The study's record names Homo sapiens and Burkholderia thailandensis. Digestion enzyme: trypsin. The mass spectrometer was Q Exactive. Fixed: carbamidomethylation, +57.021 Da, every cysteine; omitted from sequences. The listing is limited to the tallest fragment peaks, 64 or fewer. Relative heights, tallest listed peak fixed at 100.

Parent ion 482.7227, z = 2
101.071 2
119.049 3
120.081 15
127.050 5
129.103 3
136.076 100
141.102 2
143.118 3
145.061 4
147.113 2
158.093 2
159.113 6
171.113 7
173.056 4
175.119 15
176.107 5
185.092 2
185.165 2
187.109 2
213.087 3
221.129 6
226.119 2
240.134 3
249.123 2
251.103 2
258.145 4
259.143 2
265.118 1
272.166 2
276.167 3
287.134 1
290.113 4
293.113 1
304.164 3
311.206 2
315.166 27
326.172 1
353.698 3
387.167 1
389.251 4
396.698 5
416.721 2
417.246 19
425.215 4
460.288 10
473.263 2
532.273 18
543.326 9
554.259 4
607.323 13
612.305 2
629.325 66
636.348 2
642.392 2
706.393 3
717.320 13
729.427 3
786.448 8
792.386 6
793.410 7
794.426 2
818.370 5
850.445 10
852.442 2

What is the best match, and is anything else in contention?
GDYPDLER
P(correct): 99%

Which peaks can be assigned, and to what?
175.119: y1
304.164: y2
417.246: y3
532.273: y4
629.325: y5
315.166: y5(2+)
792.386: y6
396.698: y6(2+)
173.056: b2
158.093: y1-NH3
287.134: y2-NH3
612.305: y5-NH3
145.061: a2
185.092: internal PD-CO
213.087: internal PD
326.172: internal PDL
136.076: imm Y